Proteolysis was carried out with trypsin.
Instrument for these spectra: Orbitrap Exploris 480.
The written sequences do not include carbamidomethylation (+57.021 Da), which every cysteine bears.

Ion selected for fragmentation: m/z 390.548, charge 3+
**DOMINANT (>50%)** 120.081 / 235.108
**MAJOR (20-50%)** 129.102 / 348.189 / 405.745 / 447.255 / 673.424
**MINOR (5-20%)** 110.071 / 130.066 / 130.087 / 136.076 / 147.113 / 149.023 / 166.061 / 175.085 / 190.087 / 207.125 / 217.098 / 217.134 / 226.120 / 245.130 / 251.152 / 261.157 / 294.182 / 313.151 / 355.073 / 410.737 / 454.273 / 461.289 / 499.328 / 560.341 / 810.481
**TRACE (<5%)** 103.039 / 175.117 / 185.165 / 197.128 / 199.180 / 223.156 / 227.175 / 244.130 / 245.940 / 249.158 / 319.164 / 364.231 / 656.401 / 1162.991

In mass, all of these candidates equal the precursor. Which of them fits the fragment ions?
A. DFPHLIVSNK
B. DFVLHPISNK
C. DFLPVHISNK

A
Tally of matched b and y ions: 9 for A, 4 for B and 4 for C.

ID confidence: near certain
Ions assigned: 147.113 y1; 261.157 y2; 348.189 y3; 447.255 y4; 560.341 y5; 673.424 y6; 810.481 y7; 405.745 y7 2+; 454.273 y8 2+; 129.102 y1-H2O; 130.087 y1-NH3; 244.130 y2-NH3; 656.401 y6-NH3; 235.108 a2; 199.180 int(LI-CO); 217.134 int(FP-CO); 223.156 int(HL-CO); 227.175 int(LI); 245.130 int(FP); 251.152 int(HL); 461.289 int(PHLI); 110.071 immonium H; 120.081 immonium F